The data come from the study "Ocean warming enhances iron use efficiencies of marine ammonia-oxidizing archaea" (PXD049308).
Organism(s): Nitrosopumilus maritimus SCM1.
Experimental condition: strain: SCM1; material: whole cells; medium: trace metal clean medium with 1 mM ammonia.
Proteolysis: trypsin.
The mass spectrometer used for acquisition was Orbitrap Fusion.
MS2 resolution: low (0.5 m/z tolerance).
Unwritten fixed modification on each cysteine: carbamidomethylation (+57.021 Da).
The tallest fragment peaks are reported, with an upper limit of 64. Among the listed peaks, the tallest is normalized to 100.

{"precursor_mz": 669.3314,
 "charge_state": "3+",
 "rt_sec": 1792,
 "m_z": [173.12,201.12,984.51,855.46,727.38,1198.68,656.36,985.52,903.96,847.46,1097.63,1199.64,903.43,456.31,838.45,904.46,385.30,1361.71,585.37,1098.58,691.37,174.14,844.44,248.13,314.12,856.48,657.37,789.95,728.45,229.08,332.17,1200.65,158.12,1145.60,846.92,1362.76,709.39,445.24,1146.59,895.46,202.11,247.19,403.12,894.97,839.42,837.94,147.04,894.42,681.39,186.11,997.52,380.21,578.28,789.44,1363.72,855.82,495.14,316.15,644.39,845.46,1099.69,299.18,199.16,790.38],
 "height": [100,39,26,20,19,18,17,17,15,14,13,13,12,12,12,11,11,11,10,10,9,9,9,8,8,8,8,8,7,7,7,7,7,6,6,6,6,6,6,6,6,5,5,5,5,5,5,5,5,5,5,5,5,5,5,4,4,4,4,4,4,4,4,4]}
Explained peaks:
147.04: y1
173.12: a2
201.12: b2
248.13: y2
314.12: b3
385.30: y3
456.31: y4
585.37: y5
656.36: y6
657.37: y6 isotope
681.39: y12++
709.39: y7-H2O
727.38: y7
728.45: y7 isotope
789.44: y14++
837.94: y15-H2O++
846.92: y15++
855.46: y8
894.42: y16-H2O++
903.43: y16++
984.51: y9
985.52: y9 isotope
1097.63: y10
1098.58: y10 isotope
1198.68: y11
1199.64: y11 isotope
1361.71: y12
1362.76: y12 isotope
Possible sequences:
1. SIIDSEYTLEQAAEAHTK (high, 99%)
Theoretical neutral mass: 2004.9640 Da; Precursor error: +4.2 ppm; From protein: Alcohol dehydrogenase zinc-binding domain protein (Nmar_1565, A9A5Y3); Residues: 328-345; Organism: Nitrosopumilus maritimus; Precursor neutral mass: 2004.972 Da